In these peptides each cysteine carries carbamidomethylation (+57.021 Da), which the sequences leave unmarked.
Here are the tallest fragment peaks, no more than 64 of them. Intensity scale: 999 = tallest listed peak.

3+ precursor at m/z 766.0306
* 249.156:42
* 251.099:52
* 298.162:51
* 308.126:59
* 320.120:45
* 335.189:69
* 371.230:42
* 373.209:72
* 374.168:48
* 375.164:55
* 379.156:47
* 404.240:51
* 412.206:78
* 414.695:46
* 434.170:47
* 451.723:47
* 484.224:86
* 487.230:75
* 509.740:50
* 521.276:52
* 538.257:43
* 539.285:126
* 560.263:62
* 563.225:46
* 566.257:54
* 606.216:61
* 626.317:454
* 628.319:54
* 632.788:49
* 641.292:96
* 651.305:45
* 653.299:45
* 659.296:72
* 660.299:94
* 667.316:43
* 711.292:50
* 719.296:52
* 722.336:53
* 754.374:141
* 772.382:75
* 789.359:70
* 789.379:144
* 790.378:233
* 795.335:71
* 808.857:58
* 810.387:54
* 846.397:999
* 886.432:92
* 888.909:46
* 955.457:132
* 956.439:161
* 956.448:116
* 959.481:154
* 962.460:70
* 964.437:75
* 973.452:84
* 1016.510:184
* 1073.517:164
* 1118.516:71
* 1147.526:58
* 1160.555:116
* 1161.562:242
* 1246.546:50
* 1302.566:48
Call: NGTTIGDLNSYSGGLGYSFGSTK
Probability correct: 99%
Runners-up: none close
Calculated monoisotopic mass: 2295.0655 Da
Precursor mass error: +1.9 ppm
Bonds covered: 14 of 22
From protein: Long-chain fatty acid transport protein (SAMN05444388_102519, A0A1M5JH20)
Taxon: Flavobacterium johnsoniae
Order not shown by the fragments: N1-T4, I5-D7, F19-G20, S21-K23
Assigned peaks:
* 308.126 = int. YSG
* 335.189 = y3
* 373.209 = int. GTTI
* 374.168 = b4
* 414.695 = y8-H2O++
* 521.276 = y5-H2O
* 539.285 = y5
* 626.317 = y6
* 641.292 = b7-H2O
* 653.299 = y13-H2O++
* 659.296 = b7
* 754.374 = b8-H2O
* 772.382 = b8
* 789.379 = y7
* 810.387 = y16-H2O++
* 846.397 = y8
* 886.432 = b9
* 955.457 = b10-H2O
* 956.439 = b10-NH3
* 959.481 = y9
* 973.452 = b10
* 1016.510 = y10
* 1073.517 = y11
* 1118.516 = b11-H2O
* 1160.555 = y12

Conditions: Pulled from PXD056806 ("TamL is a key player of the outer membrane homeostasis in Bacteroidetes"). This sample is of Flavobacterium johnsoniae origin. Sample details: medium: CYE medium. Proteins were proteolysed with trypsin. The spectra were recorded on timsTOF Pro.